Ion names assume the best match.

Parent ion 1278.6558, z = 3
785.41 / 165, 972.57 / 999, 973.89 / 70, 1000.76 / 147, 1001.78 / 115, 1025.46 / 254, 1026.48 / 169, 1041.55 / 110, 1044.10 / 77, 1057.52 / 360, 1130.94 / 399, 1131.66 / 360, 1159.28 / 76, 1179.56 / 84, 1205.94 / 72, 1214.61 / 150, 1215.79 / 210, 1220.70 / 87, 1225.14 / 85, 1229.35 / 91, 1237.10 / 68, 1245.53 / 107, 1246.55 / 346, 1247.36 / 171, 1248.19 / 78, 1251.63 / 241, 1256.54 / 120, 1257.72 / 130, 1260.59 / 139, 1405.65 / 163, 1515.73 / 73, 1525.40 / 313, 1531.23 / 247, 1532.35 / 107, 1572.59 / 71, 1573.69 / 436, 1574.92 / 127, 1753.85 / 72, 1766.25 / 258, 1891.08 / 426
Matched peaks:
- b15^2+, 972.57
- y15, 1573.69
- y18, 1891.08
- b18^2+, 1130.94
- b17^2+, 1057.52
- y28^2+, 1525.40
- b31^2+, 1766.25
- b5, 785.41
- y13, 1405.65
- b16^2+, 1000.76
- y11, 1179.56
- y32^2+, 1753.85
- b20-H2O^2+, 1205.94
Ranking: {"[TMT6plex]-VLEVDSERPVTC[Carbamidomethyl]TLDGLFPAPEAGVYLSLGDQ[Deamidated]R": "favoured, 65%"}

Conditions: The sample originates from Mus musculus. The sample: strain: C57BL/6J background; material: hippocampus; time: postnatal day 20; extract: total proteome (phospho-enrichment flow-through), high-pH reversed-phase fraction; tmt mix: 5 control and 5 Ndr1/2 double knockout hippocampi; fraction: high-pH fraction 4. Proteolytic enzyme: trypsin. Setup: Orbitrap Eclipse, CID. MS2 resolution: low (0.5 m/z tolerance).